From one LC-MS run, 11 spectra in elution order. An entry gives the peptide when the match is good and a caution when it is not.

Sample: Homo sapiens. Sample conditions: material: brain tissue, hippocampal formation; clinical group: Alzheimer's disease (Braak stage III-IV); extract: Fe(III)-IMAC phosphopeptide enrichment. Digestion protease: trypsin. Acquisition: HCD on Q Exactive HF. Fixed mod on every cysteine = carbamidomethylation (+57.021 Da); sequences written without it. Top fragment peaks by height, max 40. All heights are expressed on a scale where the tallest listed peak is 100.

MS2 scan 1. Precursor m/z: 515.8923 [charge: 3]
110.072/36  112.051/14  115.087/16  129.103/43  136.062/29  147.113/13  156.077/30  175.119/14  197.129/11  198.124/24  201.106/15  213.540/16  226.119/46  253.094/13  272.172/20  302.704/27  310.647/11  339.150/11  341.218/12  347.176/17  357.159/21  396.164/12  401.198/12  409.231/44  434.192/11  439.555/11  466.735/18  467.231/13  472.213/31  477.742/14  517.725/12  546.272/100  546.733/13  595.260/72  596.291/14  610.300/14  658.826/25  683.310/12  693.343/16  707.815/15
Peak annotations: [(156.077, "y1"), (409.231, "y3"), (546.733, "y9(2+)"), (595.260, "y10(2+)"), (707.815, "y12(2+)"), (472.213, "y12(3+)"), (357.159, "b3"), (546.272, "y10-H3PO4(2+)"), (610.300, "y11-H3PO4(2+)"), (658.826, "y12-H3PO4(2+)"), (339.150, "b3-H2O"), (201.106, "a2"), (198.124, "int(PQ-CO)"), (226.119, "int(PQ)"), (110.072, "H immonium")]
Sequences that fit:
1. MPQPSSGRES(ph)PRH [0.90]
Calculated monoisotopic mass: 1544.6555 Da
From protein: NADH dehydrogenase [ubiquinone] flavoprotein 3, mitochondrial (NDUFV3, P56181)
Taxon: Homo sapiens
Order not shown by the fragments: P2-Q3, S5-S10, P11-R12

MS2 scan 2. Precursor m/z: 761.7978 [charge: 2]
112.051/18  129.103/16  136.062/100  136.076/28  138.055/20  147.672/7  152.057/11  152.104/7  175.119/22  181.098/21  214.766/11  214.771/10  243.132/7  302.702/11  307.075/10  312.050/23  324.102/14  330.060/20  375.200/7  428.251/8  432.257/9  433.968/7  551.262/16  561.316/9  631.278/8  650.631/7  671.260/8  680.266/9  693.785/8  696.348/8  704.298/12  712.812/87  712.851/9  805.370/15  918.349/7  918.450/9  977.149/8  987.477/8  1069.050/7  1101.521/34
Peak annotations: [(175.119, "y1"), (432.257, "y3"), (805.370, "y6"), (918.450, "y7"), (680.266, "y10(2+)"), (324.102, "b2"), (987.477, "y8-H3PO4"), (1101.521, "y9-H3PO4"), (551.262, "y9-H3PO4(2+)"), (631.278, "y10-H3PO4(2+)"), (671.260, "y10-H2O(2+)"), (712.812, "parent-H3PO4(2+)"), (136.076, "Y immonium")]
Sequences that fit:
1. YCNS(ph)LDEEEKR [0.99]
Calculated monoisotopic mass: 1521.5807 Da
From protein: Prickle-like protein 2 (PRICKLE2, Q7Z3G6)
Taxon: Homo sapiens
Order not shown by the fragments: N3-S4, D6-E8, E9-K10

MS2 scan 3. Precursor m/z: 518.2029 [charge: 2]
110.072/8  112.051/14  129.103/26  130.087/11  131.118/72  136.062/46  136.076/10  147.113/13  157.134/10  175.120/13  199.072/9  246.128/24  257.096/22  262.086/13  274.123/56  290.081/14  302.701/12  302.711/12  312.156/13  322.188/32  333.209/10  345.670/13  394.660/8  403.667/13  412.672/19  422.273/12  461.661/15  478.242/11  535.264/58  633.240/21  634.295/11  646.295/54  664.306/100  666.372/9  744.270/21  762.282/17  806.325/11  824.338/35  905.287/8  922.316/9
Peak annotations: [(175.120, "y1"), (322.188, "y2"), (633.240, "y5"), (762.282, "y6"), (922.316, "y7"), (461.661, "y7(2+)"), (274.123, "b2"), (478.242, "y4-H3PO4"), (535.264, "y5-H3PO4"), (664.306, "y6-H3PO4"), (744.270, "y6-H2O"), (824.338, "y7-H3PO4"), (905.287, "y7-NH3"), (412.672, "y7-H3PO4(2+)"), (246.128, "a2"), (262.086, "int(CE-CO)"), (290.081, "int(CE)")]
Sequences that fit:
1. LCEGSS(ph)FR [0.55]
2. LCEGS(ph)SFR [0.45]
From protein: Engulfment and cell motility protein 2 (ELMO2, Q96JJ3)
Taxon: Homo sapiens

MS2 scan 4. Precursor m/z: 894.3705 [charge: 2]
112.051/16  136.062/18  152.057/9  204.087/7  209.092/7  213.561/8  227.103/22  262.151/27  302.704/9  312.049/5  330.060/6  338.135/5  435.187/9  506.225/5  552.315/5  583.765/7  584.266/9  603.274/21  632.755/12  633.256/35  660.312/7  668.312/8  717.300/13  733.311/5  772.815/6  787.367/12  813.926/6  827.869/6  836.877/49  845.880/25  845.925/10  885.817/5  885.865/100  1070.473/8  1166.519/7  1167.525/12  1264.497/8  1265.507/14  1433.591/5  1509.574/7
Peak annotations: [(262.151, "y2"), (506.225, "y4"), (603.274, "y5"), (1264.497, "y10"), (632.755, "y10(2+)"), (227.103, "b2"), (1166.519, "y10-H3PO4"), (583.765, "y10-H3PO4(2+)"), (772.815, "y13-NH3(2+)"), (209.092, "b2-H2O"), (338.135, "b3-H2O"), (435.187, "b4-H2O"), (584.266, "y10-H3PO4(2+) M+1")]
Sequences that fit:
1. EPEPAPPYHS(ph)PEDSR [0.90]
Calculated monoisotopic mass: 1786.7200 Da
From protein: Potassium voltage-gated channel subfamily KQT member 2 (KCNQ2, O43526)
Taxon: Homo sapiens
Order not shown by the fragments: E1-P2, E3-A5, P6-S10, E12-D13, S14-R15

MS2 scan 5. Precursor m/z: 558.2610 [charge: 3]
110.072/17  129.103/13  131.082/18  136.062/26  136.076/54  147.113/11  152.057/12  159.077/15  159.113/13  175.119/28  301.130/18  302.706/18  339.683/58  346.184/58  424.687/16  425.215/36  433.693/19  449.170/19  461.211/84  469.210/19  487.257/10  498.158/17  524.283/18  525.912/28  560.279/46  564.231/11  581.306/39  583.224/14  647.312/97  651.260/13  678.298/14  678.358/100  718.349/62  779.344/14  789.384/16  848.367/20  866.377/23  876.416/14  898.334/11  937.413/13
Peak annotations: [(175.119, "y1"), (346.184, "y3"), (461.211, "y4"), (560.279, "y5"), (647.312, "y6"), (718.349, "y7"), (789.384, "y8"), (876.416, "y9"), (583.224, "b5"), (678.298, "b6-H2O"), (779.344, "b7-H2O"), (866.377, "b8-H2O"), (433.693, "b8-H2O(2+)"), (937.413, "b9-H2O"), (469.210, "b9-H2O(2+)"), (131.082, "int(AS-CO)"), (159.077, "int(AS)")]
Sequences that fit:
1. SRT(ph)ASLTSAASVDGNR [0.40]
2. SRTAS(ph)LTSAASVDGNR [0.30]
3. S(ph)RTASLTSAASVDGNR [0.25]
From protein: Protein NDRG2 (NDRG2, Q9UN36)
Taxon: Homo sapiens

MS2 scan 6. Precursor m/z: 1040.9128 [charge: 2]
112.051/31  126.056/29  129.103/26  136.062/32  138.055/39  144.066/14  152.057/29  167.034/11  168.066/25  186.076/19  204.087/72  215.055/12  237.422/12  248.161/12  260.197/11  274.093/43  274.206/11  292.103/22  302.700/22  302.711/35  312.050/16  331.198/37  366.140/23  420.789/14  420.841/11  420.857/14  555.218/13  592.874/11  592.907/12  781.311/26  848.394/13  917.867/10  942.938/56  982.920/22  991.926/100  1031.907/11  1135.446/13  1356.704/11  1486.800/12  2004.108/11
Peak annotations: [(331.198, "y3"), (555.218, "y5"), (781.311, "y7"), (848.394, "b8"), (129.103, "y1-H2O"), (1135.446, "y11-H3PO4"), (991.926, "parent-H3PO4(2+)"), (1031.907, "parent-H2O(2+)")]
Sequences that fit:
1. DKTESVTSGPMS(ph)PEGS(ph)PSK [0.55]

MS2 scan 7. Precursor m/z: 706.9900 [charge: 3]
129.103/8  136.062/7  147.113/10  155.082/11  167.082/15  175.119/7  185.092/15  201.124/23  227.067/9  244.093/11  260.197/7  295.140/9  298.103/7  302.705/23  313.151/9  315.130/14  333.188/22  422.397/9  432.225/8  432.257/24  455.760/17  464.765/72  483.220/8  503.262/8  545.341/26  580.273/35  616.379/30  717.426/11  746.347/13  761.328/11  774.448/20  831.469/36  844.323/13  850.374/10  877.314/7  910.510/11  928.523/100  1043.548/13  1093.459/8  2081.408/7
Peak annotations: [(175.119, "y1"), (333.188, "y3"), (432.257, "y4"), (545.341, "y5"), (616.379, "y6"), (717.426, "y7"), (774.448, "y8"), (831.469, "y9"), (928.523, "y10"), (464.765, "y10(2+)"), (1043.548, "y11"), (877.314, "b8"), (910.510, "y10-H2O"), (455.760, "y10-H2O(2+)"), (850.374, "b9-H3PO4"), (1093.459, "b11-H3PO4"), (155.082, "int(PG)"), (167.082, "int(SP-H2O)"), (185.092, "int(SP)"), (244.093, "int(QD)"), (313.151, "int(PGGT)"), (315.130, "int(AQD)"), (483.220, "int(PAAQD)"), (580.273, "int(PPAAQD)")]
Sequences that fit:
1. EMSPS(ph)PPAAQDPGGTALVSAR [0.60]
2. EMS(ph)PSPPAAQDPGGTALVSAR [0.40]
From protein: Centrosomal protein of 170 kDa protein B (CEP170B, Q9Y4F5)
Taxon: Homo sapiens

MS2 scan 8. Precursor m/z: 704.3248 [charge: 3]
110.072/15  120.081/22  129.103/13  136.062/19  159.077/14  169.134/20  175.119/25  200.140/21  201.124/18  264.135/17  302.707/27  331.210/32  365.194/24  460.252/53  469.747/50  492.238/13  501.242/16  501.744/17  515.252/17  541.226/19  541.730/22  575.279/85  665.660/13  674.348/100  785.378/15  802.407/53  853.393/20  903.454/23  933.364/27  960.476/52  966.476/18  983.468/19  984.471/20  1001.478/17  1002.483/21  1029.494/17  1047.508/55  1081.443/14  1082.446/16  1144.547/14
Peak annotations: [(175.119, "y1"), (331.210, "y3"), (460.252, "y4"), (575.279, "y5"), (674.348, "y6"), (802.407, "y7"), (903.454, "y8"), (960.476, "y9"), (1047.508, "y10"), (365.194, "b3"), (785.378, "y7-NH3"), (1029.494, "y10-H2O"), (515.252, "y10-H2O(2+)"), (853.393, "b8-H3PO4"), (933.364, "b8-H2O"), (966.476, "b9-H3PO4"), (200.140, "a2"), (159.077, "int(GT)"), (201.124, "int(SL)"), (110.072, "H immonium"), (120.081, "F immonium")]
Sequences that fit:
1. NLHQS(ph)GFSLSGTQVDEGVR [0.90]
2. NLHQSGFS(ph)LSGTQVDEGVR [0.05]
Calculated monoisotopic mass: 2109.9481 Da
From protein: Dihydropyrimidinase-related protein 3 (DPYSL3, Q14195)
Taxon: Homo sapiens
Order not shown by the fragments: N1-H3, Q4-L9, G17-V18

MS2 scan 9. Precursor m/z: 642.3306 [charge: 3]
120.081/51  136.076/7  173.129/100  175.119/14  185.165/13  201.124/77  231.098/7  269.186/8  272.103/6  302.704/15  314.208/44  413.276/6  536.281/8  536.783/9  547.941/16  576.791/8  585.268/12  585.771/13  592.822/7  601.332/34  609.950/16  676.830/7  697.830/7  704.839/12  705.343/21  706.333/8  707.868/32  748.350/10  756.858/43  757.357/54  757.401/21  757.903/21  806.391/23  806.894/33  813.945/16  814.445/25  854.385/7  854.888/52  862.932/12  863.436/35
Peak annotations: [(175.119, "y1"), (601.332, "y5"), (585.268, "y10(2+)"), (706.333, "y12(2+)"), (756.858, "y13(2+)"), (806.391, "y14(2+)"), (862.932, "y15(2+)"), (201.124, "b2"), (314.208, "b3"), (413.276, "b4"), (536.281, "y10-H3PO4(2+)"), (592.822, "y11-H3PO4(2+)"), (707.868, "y13-H3PO4(2+)"), (748.350, "y13-NH3(2+)"), (757.401, "y14-H3PO4(2+)"), (813.945, "y15-H3PO4(2+)"), (173.129, "a2"), (231.098, "int(TE)"), (536.783, "y10-H3PO4(2+) M+1"), (585.771, "y10(2+) M+1"), (757.357, "y13(2+) M+1"), (757.903, "y14-H3PO4(2+) M+1"), (806.894, "y14(2+) M+1"), (814.445, "y15-H3PO4(2+) M+1")]
Sequences that fit:
1. SLLVTELGSSRT(ph)PETVR [0.55]
2. SLLVTELGSS(ph)RTPETVR [0.20]
3. SLLVTELGS(ph)SRTPETVR [0.20]
From protein: Inositol monophosphatase 1 (IMPA1, P29218)
Taxon: Homo sapiens

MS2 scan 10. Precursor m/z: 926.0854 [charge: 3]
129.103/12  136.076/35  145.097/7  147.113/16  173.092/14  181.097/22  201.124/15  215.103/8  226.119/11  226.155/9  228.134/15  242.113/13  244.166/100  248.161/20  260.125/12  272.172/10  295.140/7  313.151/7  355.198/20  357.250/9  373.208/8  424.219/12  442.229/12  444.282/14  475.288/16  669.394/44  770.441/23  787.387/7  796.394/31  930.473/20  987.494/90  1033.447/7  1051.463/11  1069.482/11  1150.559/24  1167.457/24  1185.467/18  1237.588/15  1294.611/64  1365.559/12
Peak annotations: [(147.113, "y1"), (244.166, "y2"), (357.250, "y3"), (444.282, "y4"), (669.394, "y6"), (770.441, "y7"), (930.473, "y8"), (987.494, "y9"), (1150.559, "y10"), (1237.588, "y11"), (1294.611, "y12"), (796.394, "y15(2+)"), (173.092, "b2"), (260.125, "b3"), (373.208, "b4"), (1185.467, "b12"), (129.103, "y1-H2O"), (226.155, "y2-H2O"), (787.387, "y15-H2O(2+)"), (242.113, "b3-H2O"), (355.198, "b4-H2O"), (442.229, "b5-H2O"), (1167.457, "b12-H2O"), (1365.559, "b14-H2O"), (145.097, "a2"), (201.124, "int(SI)"), (226.119, "int(PQ)"), (295.140, "int(PQS-H2O)"), (313.151, "int(PQS)"), (136.076, "Y immonium")]
Sequences that fit:
1. TASISSS(ph)PSEGTPTVGSYGCTPQSLPK [0.65]
2. TASISSSPS(ph)EGTPTVGSYGCTPQSLPK [0.15]
3. TASISS(ph)SPSEGTPTVGSYGCTPQSLPK [0.10]
From protein: La-related protein 1 (LARP1, Q6PKG0)
Taxon: Homo sapiens

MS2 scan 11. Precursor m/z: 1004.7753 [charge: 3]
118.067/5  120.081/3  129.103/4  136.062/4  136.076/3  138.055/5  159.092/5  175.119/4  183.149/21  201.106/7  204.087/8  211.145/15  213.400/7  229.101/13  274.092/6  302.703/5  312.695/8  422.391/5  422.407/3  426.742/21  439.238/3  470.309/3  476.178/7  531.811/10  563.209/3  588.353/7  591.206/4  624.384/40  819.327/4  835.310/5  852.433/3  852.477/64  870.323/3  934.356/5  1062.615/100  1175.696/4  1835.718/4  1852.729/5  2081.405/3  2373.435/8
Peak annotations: [(175.119, "y1"), (470.309, "y4"), (624.384, "y6"), (312.695, "y6(2+)"), (852.477, "y8"), (426.742, "y8(2+)"), (1062.615, "y10"), (531.811, "y10(2+)"), (1175.696, "y11"), (588.353, "y11(2+)"), (476.178, "b4"), (563.209, "b5"), (819.327, "b7"), (934.356, "b8"), (1852.729, "b18-H3PO4"), (183.149, "int(LP-CO)"), (201.106, "int(PM-CO)"), (211.145, "int(LP)"), (229.101, "int(PM)"), (439.238, "int(PLPM)"), (136.076, "Y immonium"), (159.092, "W immonium")]
Sequences that fit:
1. SSWDSQQDGSGYES(ph)DGALPLPMPGPVVR [0.60]
2. SSWDSQQDGS(ph)GYESDGALPLPMPGPVVR [0.30]
From protein: Rho GTPase-activating protein 39 (ARHGAP39, Q9C0H5)
Taxon: Homo sapiens